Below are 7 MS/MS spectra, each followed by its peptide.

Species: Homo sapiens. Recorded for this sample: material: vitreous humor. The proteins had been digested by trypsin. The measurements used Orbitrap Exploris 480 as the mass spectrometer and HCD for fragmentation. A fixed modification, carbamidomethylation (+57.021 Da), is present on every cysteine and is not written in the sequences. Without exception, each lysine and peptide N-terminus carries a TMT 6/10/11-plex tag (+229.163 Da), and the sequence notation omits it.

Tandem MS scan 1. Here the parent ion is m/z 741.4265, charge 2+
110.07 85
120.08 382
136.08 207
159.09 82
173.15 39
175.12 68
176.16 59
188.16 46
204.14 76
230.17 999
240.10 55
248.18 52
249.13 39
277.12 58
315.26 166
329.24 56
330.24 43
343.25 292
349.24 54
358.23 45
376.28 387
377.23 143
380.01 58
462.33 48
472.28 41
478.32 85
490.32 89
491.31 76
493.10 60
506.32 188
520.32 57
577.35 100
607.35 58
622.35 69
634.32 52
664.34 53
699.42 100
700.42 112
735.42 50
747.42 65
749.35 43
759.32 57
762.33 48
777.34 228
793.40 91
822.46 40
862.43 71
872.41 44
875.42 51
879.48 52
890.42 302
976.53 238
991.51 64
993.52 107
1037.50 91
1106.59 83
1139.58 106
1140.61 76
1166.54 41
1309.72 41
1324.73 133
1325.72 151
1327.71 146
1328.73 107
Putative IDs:
* IYPGSLMDK - 99%
Formula: C62[13C]8H114N12[15N]2O18S
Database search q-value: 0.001
Fragment matches:
imm Y 136.08
intact tag 230.17
a1 315.26
b1 343.25
y1 376.28
a2 478.32
y2 491.31
b2 506.32
y3 622.35
y4 735.42
b5 747.42
y5 822.46
y6 879.48
y7 976.53
b8 1106.59
y8 1139.58

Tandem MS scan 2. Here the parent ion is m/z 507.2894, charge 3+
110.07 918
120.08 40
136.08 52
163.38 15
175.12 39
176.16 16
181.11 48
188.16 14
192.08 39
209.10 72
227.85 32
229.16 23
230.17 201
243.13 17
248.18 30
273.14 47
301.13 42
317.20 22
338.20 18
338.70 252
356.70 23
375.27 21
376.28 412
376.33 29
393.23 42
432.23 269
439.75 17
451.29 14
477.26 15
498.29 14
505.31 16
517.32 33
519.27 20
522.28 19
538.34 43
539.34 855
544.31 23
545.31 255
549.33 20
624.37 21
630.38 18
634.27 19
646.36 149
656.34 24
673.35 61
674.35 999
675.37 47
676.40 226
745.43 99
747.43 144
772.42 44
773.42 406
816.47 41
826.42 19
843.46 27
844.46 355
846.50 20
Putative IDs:
* SDLEVAHYK - 99%
Formula: C63[13C]8H112N14[15N]2O20
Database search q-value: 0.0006
Fragment matches:
imm H 110.07
imm Y 136.08
internal AH-CO 181.11
internal AH 209.10
intact tag 230.17
internal LE 243.13
internal HY-CO 273.14
internal HY 301.13
b1 317.20
y3 2+ 338.70
y1 376.28
b2 432.23
a3 517.32
y2 539.34
b3 545.31
a4 646.36
b4-H2O 656.34
b4 674.35
y3 676.40
a5 745.43
y4 747.43
b5 773.42
a6 816.47
b6 844.46
y5 846.50

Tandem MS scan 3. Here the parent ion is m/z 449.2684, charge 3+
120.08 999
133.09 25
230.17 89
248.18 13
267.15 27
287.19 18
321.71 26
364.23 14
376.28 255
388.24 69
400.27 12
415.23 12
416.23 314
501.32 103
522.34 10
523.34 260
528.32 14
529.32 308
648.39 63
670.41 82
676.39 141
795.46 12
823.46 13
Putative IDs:
* GEIFFFK - 99%
Formula: C62[13C]8H102N10[15N]2O14
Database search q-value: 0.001
Fragment matches:
imm F 120.08
intact tag 230.17
b1 287.19
y1 376.28
a2 388.24
b2 416.23
a3 501.32
y2 523.34
b3 529.32
a4 648.39
y3 670.41
b4 676.39
a5 795.46
b5 823.46

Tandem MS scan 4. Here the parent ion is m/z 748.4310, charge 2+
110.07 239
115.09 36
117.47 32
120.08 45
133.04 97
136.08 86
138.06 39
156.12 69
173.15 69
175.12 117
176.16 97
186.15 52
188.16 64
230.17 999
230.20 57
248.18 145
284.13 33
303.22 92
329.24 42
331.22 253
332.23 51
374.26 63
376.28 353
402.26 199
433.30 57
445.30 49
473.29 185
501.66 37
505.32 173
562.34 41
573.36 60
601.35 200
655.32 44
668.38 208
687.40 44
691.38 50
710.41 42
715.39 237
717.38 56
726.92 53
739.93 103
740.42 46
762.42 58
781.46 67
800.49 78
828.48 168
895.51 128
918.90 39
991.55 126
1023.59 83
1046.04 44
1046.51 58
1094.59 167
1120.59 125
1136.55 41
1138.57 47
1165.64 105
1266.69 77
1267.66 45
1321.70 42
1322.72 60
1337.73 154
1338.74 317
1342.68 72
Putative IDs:
* TAAQNLYEK - 99%
Formula: C61[13C]8H112N14[15N]2O20
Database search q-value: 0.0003
Fragment matches:
imm Y 136.08
intact tag 230.17
a1 303.22
b1 331.22
a2 374.26
y1 376.28
b2 402.26
a3 445.30
b3 473.29
y2 505.32
b4 601.35
y3 668.38
a5 687.40
b5 715.39
parent-NH3 2+ 739.93
y4 781.46
a6 800.49
b6 828.48
y5 895.51
b7 991.55
y6 1023.59
y7 1094.59
b8 1120.59
y8 1165.64

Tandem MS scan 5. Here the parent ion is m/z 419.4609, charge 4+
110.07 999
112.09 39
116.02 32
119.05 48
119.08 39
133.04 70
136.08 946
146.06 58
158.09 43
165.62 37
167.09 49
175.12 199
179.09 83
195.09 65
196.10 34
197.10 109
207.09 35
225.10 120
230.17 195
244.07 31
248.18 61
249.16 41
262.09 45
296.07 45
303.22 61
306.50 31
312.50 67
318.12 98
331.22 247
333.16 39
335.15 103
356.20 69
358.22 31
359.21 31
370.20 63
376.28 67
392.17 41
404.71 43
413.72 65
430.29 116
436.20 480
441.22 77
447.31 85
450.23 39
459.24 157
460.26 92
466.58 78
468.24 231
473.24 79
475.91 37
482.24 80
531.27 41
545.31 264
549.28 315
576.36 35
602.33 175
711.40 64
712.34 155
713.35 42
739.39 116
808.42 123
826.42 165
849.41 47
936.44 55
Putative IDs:
* TVDGHSHYLTCR - 99%
Formula: C68[13C]4H112N21[15N]O22S
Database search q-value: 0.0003
Fragment matches:
imm H 110.07
imm R-NH3 112.09
imm C(cam) 133.04
imm Y 136.08
y1-NH3 158.09
internal GH-CO 167.09
y1 175.12
internal GH 195.09
internal HS-CO 197.10
internal HS-H2O 207.09
internal HS 225.10
intact tag 230.17
internal TC 262.09
a1 303.22
y2-NH3 318.12
b1 331.22
y2 335.15
b5 2+ 370.20
b6-H2O 2+ 404.71
b6 2+ 413.72
b2 430.29
y3 436.20
b7-H2O 2+ 473.24
b7 2+ 482.24
y4-H2O 531.27
b3 545.31
y4 549.28
b4 602.33
a5 711.40
y5 712.34
b5 739.39
b6-H2O 808.42
b6 826.42
y6 849.41
y7 936.44

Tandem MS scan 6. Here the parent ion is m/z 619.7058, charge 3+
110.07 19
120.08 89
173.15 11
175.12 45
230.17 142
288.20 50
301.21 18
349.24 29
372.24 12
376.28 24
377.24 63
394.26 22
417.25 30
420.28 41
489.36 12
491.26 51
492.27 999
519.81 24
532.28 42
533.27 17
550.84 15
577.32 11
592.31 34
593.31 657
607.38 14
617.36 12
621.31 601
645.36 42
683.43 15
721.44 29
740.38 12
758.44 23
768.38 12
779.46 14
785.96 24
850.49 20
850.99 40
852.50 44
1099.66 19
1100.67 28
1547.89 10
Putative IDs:
* AACLLPKLDELR - 90%
Formula: C77[13C]8H147N19[15N]2O22S
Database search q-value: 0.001
Fragment matches:
y1 175.12
intact tag 230.17
y2 288.20
b1 301.21
b2 372.24
y3 417.25
b3 532.28
a4 617.36
b4 645.36
b5 758.44
y7 1099.66

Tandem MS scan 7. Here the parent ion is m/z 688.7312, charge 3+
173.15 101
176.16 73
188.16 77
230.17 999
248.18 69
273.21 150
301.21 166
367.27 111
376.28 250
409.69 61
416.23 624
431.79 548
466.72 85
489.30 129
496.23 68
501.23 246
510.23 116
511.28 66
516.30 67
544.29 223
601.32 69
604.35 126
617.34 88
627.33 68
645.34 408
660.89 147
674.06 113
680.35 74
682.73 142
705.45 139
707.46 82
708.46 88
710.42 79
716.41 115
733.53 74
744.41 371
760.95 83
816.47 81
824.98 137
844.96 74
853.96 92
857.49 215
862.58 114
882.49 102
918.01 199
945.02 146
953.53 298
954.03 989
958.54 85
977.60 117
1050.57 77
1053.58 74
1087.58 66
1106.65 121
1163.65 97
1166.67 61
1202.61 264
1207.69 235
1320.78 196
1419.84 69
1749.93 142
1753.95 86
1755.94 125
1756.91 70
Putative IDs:
* ADQTVLTEDEKK - 99%
Formula: C81[13C]12H157N18[15N]3O30
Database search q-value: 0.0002
Fragment matches:
intact tag 230.17
a1 273.21
b1 301.21
y2 2+ 367.27
y1 376.28
b2 416.23
y3 2+ 431.79
y4 2+ 489.30
a3 516.30
b3 544.29
y6 2+ 604.35
a4 617.34
b4-H2O 627.33
b4 645.34
y7 2+ 660.89
parent-H2O 3+ 682.73
y8 2+ 710.42
a5 716.41
y2 733.53
b5 744.41
y9 2+ 760.95
y10-NH3 2+ 816.47
y10 2+ 824.98
b11 2+ 844.96
b6 857.49
y3 862.58
y11 2+ 882.49
b7 958.54
y4 977.60
b8 1087.58
y5 1106.65
b9 1202.61
y6 1207.69
y7 1320.78
y8 1419.84